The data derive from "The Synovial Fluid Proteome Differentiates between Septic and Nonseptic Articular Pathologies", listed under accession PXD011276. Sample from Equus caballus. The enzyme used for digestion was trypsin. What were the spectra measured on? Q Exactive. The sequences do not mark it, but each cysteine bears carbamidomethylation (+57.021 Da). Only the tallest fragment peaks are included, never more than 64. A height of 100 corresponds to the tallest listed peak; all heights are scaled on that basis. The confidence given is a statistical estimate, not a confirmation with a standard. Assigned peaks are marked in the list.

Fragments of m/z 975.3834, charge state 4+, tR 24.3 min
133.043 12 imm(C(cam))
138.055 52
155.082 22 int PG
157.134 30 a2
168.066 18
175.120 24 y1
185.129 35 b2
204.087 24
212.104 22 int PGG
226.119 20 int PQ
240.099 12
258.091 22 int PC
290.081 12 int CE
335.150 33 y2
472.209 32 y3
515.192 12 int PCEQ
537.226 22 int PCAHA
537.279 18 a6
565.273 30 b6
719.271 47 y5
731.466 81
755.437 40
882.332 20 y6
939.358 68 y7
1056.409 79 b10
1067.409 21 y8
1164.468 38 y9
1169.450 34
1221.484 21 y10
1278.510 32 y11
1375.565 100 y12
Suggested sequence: LAADGHSCEDPCAHAPCEQQCEPGGPQGYSCHCR
P(correct): 0.90
Also possible: none in contention
Theoretical neutral mass: 3897.4865 Da | Precursor mass error: +4.6 ppm | Backbone bonds with an ion: 14 of 33 | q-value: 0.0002 | Protein match: Endosialin (CD248, A0A3Q2HA78) | Protein's organism: Equus caballus | Measured neutral mass: 3897.504 Da | Residues the ladder does not order: L1-A2, A3-H6, S7-D10, P11-E22, S30-C31